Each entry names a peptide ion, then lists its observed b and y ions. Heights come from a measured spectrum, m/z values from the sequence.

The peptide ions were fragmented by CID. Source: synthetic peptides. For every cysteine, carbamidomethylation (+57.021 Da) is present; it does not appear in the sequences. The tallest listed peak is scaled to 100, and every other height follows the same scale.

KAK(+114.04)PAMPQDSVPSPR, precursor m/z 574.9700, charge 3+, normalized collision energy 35
- 228.6319 (2) "y4 2+"
- 359.2037 (2) "y3"
- 371.2074 (4) "b6 2+"
- 419.7338 (3) "b7 2+"
- 442.2773 (5) "b3"
- 443.2249 (1) "y8 2+"
- 456.2565 (75) "y4"
- 483.7631 (10) "b8 2+"
- 491.7513 (63) "y9 2+"
- 541.2766 (10) "b9 2+"
- 555.3250 (6) "y5"
- 557.2715 (5) "y10 2+"
- 584.7926 (4) "b10 2+"
- 610.3671 (2) "b5"
- 634.3268 (100) "b11 2+"
- 641.3165 (9) "y12 2+"
- 642.3569 (6) "y6"
- 682.8532 (2) "b12 2+"
- 726.3692 (1) "b13 2+"
- 741.4076 (27) "b6"
- 757.3839 (8) "y7"
- 762.3854 (1) "y13 2+"
- 797.9039 (5) "y14 2+"
- 982.4952 (3) "y9"

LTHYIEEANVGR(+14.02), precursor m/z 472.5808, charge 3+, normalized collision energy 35
- 173.1159 (9) "y3 2+"
- 189.1346 (24) "y1"
- 215.1390 (11) "b2"
- 230.1373 (16) "y4 2+"
- 246.1561 (65) "y2"
- 258.1343 (6) "b4 2+"
- 265.6559 (10) "y5 2+"
- 314.6763 (8) "b5 2+"
- 330.1772 (9) "y6 2+"
- 345.2245 (52) "y3"
- 352.1979 (6) "b3"
- 379.1976 (24) "b6 2+"
- 394.6985 (11) "y7 2+"
- 443.7189 (51) "b7 2+"
- 451.2405 (38) "y8 2+"
- 459.2674 (100) "y4"
- 479.2375 (4) "b8 2+"
- 515.2612 (14) "b4"
- 530.3045 (34) "y5"
- 532.7722 (3) "y9 2+"
- 536.2589 (40) "b9 2+"
- 585.7931 (53) "b10 2+"
- 601.3016 (22) "y10 2+"
- 614.3038 (10) "b11 2+"
- 628.3453 (24) "b5"
- 651.8255 (9) "y11 2+"
- 659.3471 (59) "y6"
- 757.3879 (28) "b6"
- 788.3897 (3) "y7"
- 886.4305 (13) "b7"
- 901.4738 (2) "y8"
- 957.4677 (10) "b8"
- 1071.5105 (4) "b9"

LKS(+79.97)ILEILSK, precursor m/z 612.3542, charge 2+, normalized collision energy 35
- 234.1448 (23) "y2"
- 242.1863 (63) "b2"
- 295.1814 (2) "y5 2+"
- 347.2289 (39) "y3"
- 408.2655 (3) "y7 2+"
- 409.1847 (8) "b3"
- 460.3130 (71) "y4"
- 522.2687 (4) "b4"
- 539.3014 (5) "b9 2+"
- 555.8121 (37) "y9 2+"
- 589.3555 (61) "y5"
- 635.3528 (14) "b5"
- 702.4396 (80) "y6"
- 764.3954 (18) "b6"
- 815.5237 (76) "y7"
- 877.4794 (21) "b7"
- 982.5220 (100) "y8"
- 990.5635 (19) "b8"
- 1077.5956 (9) "b9"

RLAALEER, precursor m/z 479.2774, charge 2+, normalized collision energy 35
- 175.1190 (18) "y1"
- 270.1924 (2) "b2"
- 304.1616 (82) "y2"
- 341.2296 (1) "b3"
- 412.2667 (4) "b4"
- 525.3508 (12) "b5"
- 546.2882 (2) "y4"
- 617.3253 (9) "y5"
- 654.3933 (100) "b6"
- 688.3624 (9) "y6"
- 783.4359 (24) "b7"
- 801.4465 (15) "y7"

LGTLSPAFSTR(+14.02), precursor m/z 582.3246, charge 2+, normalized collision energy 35
- 189.1346 (7) "y1"
- 272.1605 (7) "b3"
- 290.1823 (2) "y2"
- 346.6899 (2) "y6 2+"
- 377.2143 (6) "y3"
- 385.2445 (8) "b4"
- 390.2060 (2) "y7 2+"
- 446.7480 (2) "y8 2+"
- 472.2766 (21) "b5"
- 497.2718 (11) "y9 2+"
- 524.2827 (11) "y4"
- 525.7825 (9) "y10 2+"
- 569.3293 (3) "b6"
- 595.3198 (3) "y5"
- 640.3665 (4) "b7"
- 692.3726 (100) "y6"
- 779.4046 (60) "y7"
- 787.4349 (3) "b8"
- 874.4669 (3) "b9"
- 892.4887 (10) "y8"
- 975.5146 (8) "b10"
- 993.5364 (2) "y9"
- 1050.5579 (1) "y10"

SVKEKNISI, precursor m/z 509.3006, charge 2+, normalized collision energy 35
- 187.1077 (9) "b2"
- 219.1339 (17) "y2"
- 315.2027 (3) "b3"
- 332.2180 (1) "y3"
- 400.2372 (6) "b7 2+"
- 416.2504 (100) "y7 2+"
- 444.2453 (40) "b4"
- 446.2609 (2) "y4"
- 465.7846 (4) "y8 2+"
- 572.3402 (8) "b5"
- 574.3559 (11) "y5"
- 686.3832 (5) "b6"
- 703.3985 (26) "y6"
- 799.4672 (27) "b7"
- 831.4935 (28) "y7"
- 886.4993 (4) "b8"

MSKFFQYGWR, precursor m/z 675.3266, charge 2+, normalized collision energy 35
- 347.1747 (10) "b3"
- 361.1983 (5) "y2"
- 418.2197 (17) "y3"
- 428.7086 (2) "y6 2+"
- 466.7204 (3) "b7 2+"
- 494.2432 (34) "b4"
- 495.2311 (7) "b8 2+"
- 566.2903 (91) "y8 2+"
- 581.2831 (34) "y4"
- 588.2708 (2) "b9 2+"
- 609.8063 (45) "y9 2+"
- 641.3116 (10) "b5"
- 709.3416 (32) "y5"
- 769.3702 (9) "b6"
- 856.4100 (97) "y6"
- 932.4335 (8) "b7"
- 989.4550 (4) "b8"
- 1003.4785 (100) "y7"
- 1131.5735 (6) "y8"
- 1175.5343 (6) "b9"
- 1218.6055 (5) "y9"

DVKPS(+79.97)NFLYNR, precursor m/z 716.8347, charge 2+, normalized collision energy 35
- 215.1026 (1) "b2"
- 289.1619 (4) "y2"
- 343.1976 (9) "b3"
- 356.6925 (1) "y5 2+"
- 361.1495 (2) "b6 2+"
- 413.7140 (1) "y6 2+"
- 440.2504 (3) "b4"
- 452.2252 (18) "y3"
- 491.2257 (3) "b8 2+"
- 497.2131 (12) "y7 2+"
- 545.7395 (11) "y8 2+"
- 565.3093 (12) "y4"
- 572.7574 (1) "b9 2+"
- 607.2487 (2) "b5"
- 609.7870 (44) "y9 2+"
- 629.7788 (3) "b10 2+"
- 659.3212 (79) "y10 2+"
- 712.3777 (2) "y5"
- 826.4206 (13) "y6"
- 868.3600 (3) "b7"
- 981.4442 (7) "b8"
- 993.4189 (82) "y7"
- 1090.4717 (100) "y8"
- 1144.5074 (3) "b9"
- 1258.5504 (3) "b10"

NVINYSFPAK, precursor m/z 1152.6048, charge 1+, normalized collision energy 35
- 327.2027 (5) "b3"
- 441.2456 (14) "b4"
- 462.2711 (66) "y4"
- 549.3031 (77) "y5"
- 604.3090 (46) "b5"
- 691.3409 (27) "b6"
- 712.3665 (62) "y6"
- 826.4094 (100) "y7"
- 838.4094 (70) "b7"
- 935.4622 (5) "b8"
- 939.4935 (64) "y8"
- 1006.4993 (9) "b9"
- 1038.5619 (12) "y9"

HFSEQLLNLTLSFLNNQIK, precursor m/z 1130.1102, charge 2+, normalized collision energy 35
- 372.1666 (2) "b3"
- 388.2554 (2) "y3"
- 501.2092 (9) "b4"
- 502.2984 (10) "y4"
- 541.7851 (3) "b9 2+"
- 592.3090 (2) "b10 2+"
- 616.3413 (23) "y5"
- 629.2678 (14) "b5"
- 645.8745 (2) "y11 2+"
- 648.8510 (3) "b11 2+"
- 702.8959 (3) "y12 2+"
- 729.4254 (24) "y6"
- 742.3519 (37) "b6"
- 765.9012 (3) "b13 2+"
- 815.9800 (5) "y14 2+"
- 822.4432 (1) "b14 2+"
- 855.4359 (64) "b7"
- 876.4938 (49) "y7"
- 936.4861 (47) "b16 2+"
- 944.5306 (6) "y16 2+"
- 963.5258 (96) "y8"
- 969.4789 (41) "b8"
- 988.0466 (3) "y17 2+"
- 1000.5154 (21) "b17 2+"
- 1057.0575 (12) "b18 2+"
- 1076.6099 (88) "y9"
- 1082.5629 (87) "b9"
- 1177.6576 (100) "y10"
- 1183.6106 (44) "b10"
- 1290.7416 (50) "y11"
- 1296.6947 (64) "b11"
- 1383.7267 (33) "b12"
- 1404.7845 (84) "y12"
- 1517.8687 (73) "y13"
- 1530.7952 (14) "b13"
- 1630.9526 (28) "y14"
- 1643.8792 (34) "b14"
- 1757.9221 (13) "b15"
- 1759.0112 (20) "y15"
- 1871.9650 (11) "b16"
- 1888.0538 (10) "y16"
- 1975.0858 (39) "y17"

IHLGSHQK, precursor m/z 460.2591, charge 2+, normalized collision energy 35
- 147.1128 (2) "y1"
- 251.1503 (56) "b2"
- 275.1714 (4) "y2"
- 335.1876 (2) "y6 2+"
- 364.2343 (33) "b3"
- 387.2063 (5) "b7 2+"
- 403.7170 (46) "y7 2+"
- 412.2303 (3) "y3"
- 421.2558 (2) "b4"
- 499.2623 (2) "y4"
- 556.2838 (40) "y5"
- 645.3467 (9) "b6"
- 669.3679 (100) "y6"
- 773.4053 (9) "b7"
- 806.4268 (2) "y7"